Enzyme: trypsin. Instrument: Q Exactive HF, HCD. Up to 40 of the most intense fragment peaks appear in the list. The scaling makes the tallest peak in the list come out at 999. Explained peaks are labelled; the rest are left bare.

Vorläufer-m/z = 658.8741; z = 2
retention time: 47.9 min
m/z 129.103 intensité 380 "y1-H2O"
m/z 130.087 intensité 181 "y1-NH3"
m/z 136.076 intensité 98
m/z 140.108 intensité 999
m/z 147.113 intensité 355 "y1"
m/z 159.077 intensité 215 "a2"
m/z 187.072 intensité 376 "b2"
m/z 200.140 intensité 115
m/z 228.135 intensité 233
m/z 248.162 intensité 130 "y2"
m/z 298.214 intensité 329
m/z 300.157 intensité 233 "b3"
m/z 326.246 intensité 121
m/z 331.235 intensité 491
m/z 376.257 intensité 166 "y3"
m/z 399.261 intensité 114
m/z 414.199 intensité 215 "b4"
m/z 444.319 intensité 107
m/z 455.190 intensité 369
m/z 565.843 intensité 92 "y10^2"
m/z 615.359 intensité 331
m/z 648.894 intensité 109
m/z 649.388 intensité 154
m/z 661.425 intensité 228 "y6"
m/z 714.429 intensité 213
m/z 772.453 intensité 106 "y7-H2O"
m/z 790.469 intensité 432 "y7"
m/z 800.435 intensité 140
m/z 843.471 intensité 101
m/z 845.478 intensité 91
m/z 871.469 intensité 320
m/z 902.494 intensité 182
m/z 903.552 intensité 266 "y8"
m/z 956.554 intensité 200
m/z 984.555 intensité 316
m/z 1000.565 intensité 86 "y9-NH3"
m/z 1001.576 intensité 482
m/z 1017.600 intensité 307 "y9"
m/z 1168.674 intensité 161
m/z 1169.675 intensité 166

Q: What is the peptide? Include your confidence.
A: DALNIETAIKTK
Est. probability: 0.99

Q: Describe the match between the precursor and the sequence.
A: Compared with the calculated m/z (658.8746), the error amounts to -0.8 ppm.

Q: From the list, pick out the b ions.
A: b2, b3 and b4.

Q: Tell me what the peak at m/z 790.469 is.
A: The peak at m/z 790.469 is y7: the last 7 residues (ETAIKTK), charge 1+.

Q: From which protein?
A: Annexin A2 (ANXA2, P07355), residues 38 to 49; it is shared, with other genes numbering 1.